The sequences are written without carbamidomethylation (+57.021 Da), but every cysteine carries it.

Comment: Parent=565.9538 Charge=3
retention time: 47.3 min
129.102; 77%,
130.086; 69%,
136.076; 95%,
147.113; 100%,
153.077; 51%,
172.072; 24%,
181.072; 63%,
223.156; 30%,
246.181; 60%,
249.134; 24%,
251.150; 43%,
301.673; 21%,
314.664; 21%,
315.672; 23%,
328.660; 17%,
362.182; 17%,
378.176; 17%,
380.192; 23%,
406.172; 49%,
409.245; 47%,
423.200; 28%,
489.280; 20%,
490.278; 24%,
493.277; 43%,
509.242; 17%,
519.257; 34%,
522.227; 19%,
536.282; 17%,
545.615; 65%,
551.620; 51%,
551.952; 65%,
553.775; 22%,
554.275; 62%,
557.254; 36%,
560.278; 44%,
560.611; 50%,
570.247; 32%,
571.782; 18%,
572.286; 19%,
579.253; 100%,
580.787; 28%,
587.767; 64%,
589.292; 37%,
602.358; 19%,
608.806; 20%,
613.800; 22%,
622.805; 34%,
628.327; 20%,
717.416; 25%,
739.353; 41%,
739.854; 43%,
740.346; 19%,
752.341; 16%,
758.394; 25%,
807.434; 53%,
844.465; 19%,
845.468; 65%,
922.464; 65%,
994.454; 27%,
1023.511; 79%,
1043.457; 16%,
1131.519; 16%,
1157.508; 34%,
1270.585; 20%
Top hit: [Carbamyl]-HIELHTDGNNIYVK
Confidence in the match: 0.99
Elemental formula: C74H114N22O24 | Mass error: +1.1 ppm | Share of listed intensity explained: 59% | Bonds covered: 10 of 13 | Source protein: Zinc finger protein 800 (ZNF800, Q2TB10) | Protein positions: 504-517
Assigned peaks: 147.11 -> y1; 246.18 -> y2; 409.25 -> y3; 807.43 -> y7; 922.46 -> y8; 1023.51 -> y9; 580.79 -> y10^2; 758.39 -> y13^2; 181.07 -> b1; 423.20 -> b3; 536.28 -> b4; 587.77 -> b10^2; 129.10 -> y1-H2O; 130.09 -> y1-NH3; 571.78 -> y10-H2O^2; 628.33 -> y11-H2O^2; 1043.46 -> b9-NH3; 522.23 -> b9-NH3^2; 1157.51 -> b10-NH3; 579.25 -> b10-NH3^2; 1270.59 -> b11-NH3; 153.08 -> a1; 560.28 -> p-NH3^3; 172.07 -> internal GN; 223.16 -> internal LH-CO; 251.15 -> internal LH; 362.18 -> internal ELH-H2O; 380.19 -> internal ELH; 493.28 -> internal IELH; 136.08 -> immonium Y; 560.61 -> p-NH3^3+i; 572.29 -> y10-H2O^2+i

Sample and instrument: The biological source of the sample is Homo sapiens. The sample: strain: U2OS; treatment: hydroxyurea; time: 24 h; extract: His10-SUMO-2 conjugate purification (denaturing). The peptides result from digestion with trypsin. Ions fragmented via HCD.